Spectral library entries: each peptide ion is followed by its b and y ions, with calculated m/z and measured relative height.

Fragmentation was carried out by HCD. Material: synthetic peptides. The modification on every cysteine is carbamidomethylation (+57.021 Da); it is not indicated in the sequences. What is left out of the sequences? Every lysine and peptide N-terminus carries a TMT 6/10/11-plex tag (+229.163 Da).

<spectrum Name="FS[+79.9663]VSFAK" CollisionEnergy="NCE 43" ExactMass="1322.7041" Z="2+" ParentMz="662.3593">
<Mz>376.276 377.239 447.313 474.244 544.237 594.381 681.413 780.482</Mz>
<h>100 80 73 3 4 43 64 22</h>
<annotation>"y1" "b1" "y2" "y6++" "b2" "y3" "y4" "y5"</annotation>
</spectrum>

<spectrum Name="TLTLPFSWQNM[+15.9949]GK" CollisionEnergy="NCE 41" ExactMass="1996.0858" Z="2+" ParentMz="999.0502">
<Mz>331.218 376.276 433.297 444.302 545.350 580.333 658.434 694.376 755.486 902.555 989.587 1175.666 1303.725</Mz>
<h>53 16 27 52 100 2 39 2 3 6 5 1 1</h>
<annotation>"b1" "y1" "y2" "b2" "b3" "y3" "b4" "y4" "b5" "b6" "b7" "b8" "b9"</annotation>
</spectrum>

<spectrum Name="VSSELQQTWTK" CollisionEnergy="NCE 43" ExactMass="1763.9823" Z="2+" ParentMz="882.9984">
<Mz>329.239 376.276 416.271 477.323 503.303 632.345 663.403 745.429 764.450 873.488 892.509 1001.547 1020.568 1102.594 1133.652</Mz>
<h>65 62 42 52 32 100 27 39 19 33 9 14 4 5 3</h>
<annotation>"b1" "y1" "b2" "y2" "b3" "b4" "y3" "b5" "y4" "b6" "y5" "b7" "y6" "b8" "y7"</annotation>
</spectrum>

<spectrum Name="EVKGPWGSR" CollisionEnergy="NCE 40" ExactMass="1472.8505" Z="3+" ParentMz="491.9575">
<Mz>175.119 262.151 301.656 319.172 359.213 408.273 436.784 458.281 485.310 505.252 508.796 558.330 578.350 602.305 606.861 650.377 872.561 1016.584</Mz>
<h>91 7 1 14 58 27 100 24 12 9 16 38 25 20 34 38 2 4</h>
<annotation>"y1" "y2" "y5++" "y3" "b1" "b3++" "b4++" "b2" "b5++" "y4" "y7++" "y8++" "b6++" "y5" "b7++" "b8++" "b4" "y7"</annotation>
</spectrum>

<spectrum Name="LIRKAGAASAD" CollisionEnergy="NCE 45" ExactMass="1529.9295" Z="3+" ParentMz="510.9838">
<Mz>134.045 205.082 292.114 306.723 343.254 456.338 485.352 538.307 549.382 584.900 594.849 620.419 663.935</Mz>
<h>100 62 6 11 51 25 6 2 22 40 4 26 14</h>
<annotation>"y1" "y2" "y3" "b3++" "b1" "b2" "b4++" "y9++" "b6++" "b7++" "y10++" "b8++" "b9++"</annotation>
</spectrum>

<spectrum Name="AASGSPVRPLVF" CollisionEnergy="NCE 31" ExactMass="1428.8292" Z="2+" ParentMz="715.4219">
<Mz>166.086 265.155 301.207 372.244 459.276 475.292 478.280 516.298 526.806 583.348 603.330 631.393 632.882 799.451 827.514 914.546 955.552 971.567 1058.599 1129.636</Mz>
<h>4 8 40 27 15 18 99 10 3 36 65 6 100 27 23 10 8 23 45 64</h>
<annotation>"y1" "y2" "b1" "b2" "b3" "y4" "b8++" "b4" "b9++" "b10++" "b5" "y5" "b11++" "b7" "y7" "y8" "b8" "y9" "y10" "y11"</annotation>
</spectrum>

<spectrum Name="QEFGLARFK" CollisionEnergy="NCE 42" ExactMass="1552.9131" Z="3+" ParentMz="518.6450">
<Mz>120.081 340.226 358.229 375.745 376.276 432.287 460.798 487.271 516.295 523.344 534.332 589.830 634.340 679.445 691.361 750.482 804.445 875.482 920.588 1067.656 1196.699</Mz>
<h>43 5 39 3 59 3 6 69 18 74 35 3 26 2 100 3 27 10 7 4 6</h>
<annotation>"imm F" "y3++" "b1" "y4++" "y1" "y5++" "y6++" "b2" "b7++" "y2" "y7++" "b8++" "b3" "y3" "b4" "y4" "b5" "b6" "y6" "y7" "y8"</annotation>
</spectrum>

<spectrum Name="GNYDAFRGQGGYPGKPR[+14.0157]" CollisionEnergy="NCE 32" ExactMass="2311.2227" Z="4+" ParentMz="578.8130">
<Mz>189.135 286.187 287.192 399.263 401.235 472.607 509.306 527.269 537.817 545.309 564.298 630.357 676.355 676.831 679.325 750.362 758.363</Mz>
<h>4 3 1 7 2 1 2 5 7 100 3 10 12 4 22 3 4</h>
<annotation>"y1" "y2" "b1" "y5++" "b2" "y11+++" "y7++" "b7++" "y8++" "y13+++" "b3" "y10++" "b15+++" "b11++" "b4" "b5" "b12++"</annotation>
</spectrum>

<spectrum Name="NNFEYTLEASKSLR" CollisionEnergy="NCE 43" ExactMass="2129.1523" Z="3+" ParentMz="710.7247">
<Mz>175.119 288.203 344.213 366.750 375.235 410.266 445.785 458.256 566.848 605.324 617.372 698.904 734.367 763.425 819.525 890.562 893.980 897.430 978.528 998.478 1019.605 1132.689 1233.736 1396.800</Mz>
<h>98 15 51 4 10 5 34 98 4 51 10 9 100 7 10 27 5 30 9 17 22 11 10 8</h>
<annotation>"y1" "y2" "b1" "y4++" "y3" "y5++" "y6++" "b2" "y8++" "b3" "y9++" "y10++" "b4" "y11++" "y5" "y6" "y13++" "b5" "b13++" "b6" "y7" "y8" "y9" "y10"</annotation>
</spectrum>

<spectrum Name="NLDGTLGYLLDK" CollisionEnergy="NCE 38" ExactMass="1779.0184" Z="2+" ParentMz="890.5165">
<Mz>344.213 376.276 457.297 491.303 572.324 604.387 629.346 717.471 730.393 843.477 880.534 900.499 937.556 1050.640 1063.562 1151.687 1176.646 1208.709 1289.730 1323.736 1404.757 1436.820</Mz>
<h>47 100 17 19 52 15 8 11 17 9 5 13 12 5 11 2 7 11 3 4 6 1</h>
<annotation>"b1" "y1" "b2" "y2" "b3" "y3" "b4" "y4" "b5" "b6" "y5" "b7" "y6" "y7" "b8" "y8" "b9" "y9" "b10" "y10" "b11" "y11"</annotation>
</spectrum>

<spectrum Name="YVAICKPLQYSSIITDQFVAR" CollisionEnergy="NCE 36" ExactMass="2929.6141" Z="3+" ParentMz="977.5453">
<Mz>175.119 246.156 345.224 393.234 475.259 492.302 563.339 597.359 620.352 645.886 676.423 702.428 735.378 766.457 836.426 847.989 891.505 935.021 949.510 991.563 1048.091 1062.594 1098.629 1128.106 1149.626 1156.142 1184.648 1193.712 1220.172 1236.658 1269.701 1343.240 1378.759 1399.722 1527.780 1640.864 1737.917</Mz>
<h>31 8 6 62 3 49 48 69 100 6 31 37 10 53 33 23 19 33 28 26 22 13 5 17 22 23 10 10 25 40 16 2 7 34 15 5 38</h>
<annotation>"y1" "y2" "y3" "b1" "y8++" "b2" "b3" "b6++" "y5" "b7++" "b4" "b8++" "y6" "b9++" "y7" "b10++" "b11++" "b12++" "y8" "b13++" "y16++" "y9" "b15++" "y17++" "y10" "b16++" "y18++" "b6" "b17++" "y11" "y20++" "b19++" "b20++" "y12" "y13" "y14" "y15"</annotation>
</spectrum>

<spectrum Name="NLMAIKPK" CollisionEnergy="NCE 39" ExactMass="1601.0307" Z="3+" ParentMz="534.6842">
<Mz>344.213 376.276 415.797 457.297 472.339 473.328 507.857 565.362 573.378 588.338 629.920 659.375 772.459 830.586 943.670 1014.708 1129.717 1145.748</Mz>
<h>25 18 12 19 14 100 12 30 15 15 14 19 11 6 3 3 1 1</h>
<annotation>"b1" "y1" "y3++" "b2" "y4++" "y2" "y5++" "b6++" "y6++" "b3" "y7++" "b4" "b5" "y3" "y4" "y5" "b6" "y6"</annotation>
</spectrum>

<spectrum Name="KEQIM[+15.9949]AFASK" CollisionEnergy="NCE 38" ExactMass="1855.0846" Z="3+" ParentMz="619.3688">
<Mz>294.218 358.739 376.276 422.768 463.308 479.310 534.345 552.828 587.428 588.347 661.881 681.413 697.399 716.471 740.915 752.450 844.529 899.486 957.613</Mz>
<h>7 43 28 100 57 60 65 30 7 20 8 45 3 6 3 39 12 3 7</h>
<annotation>"b1++" "b2++" "y1" "b3++" "y2" "b4++" "y3" "b5++" "b1" "b6++" "b7++" "y4" "b8++" "b2" "b9++" "y5" "b3" "y6" "b4"</annotation>
</spectrum>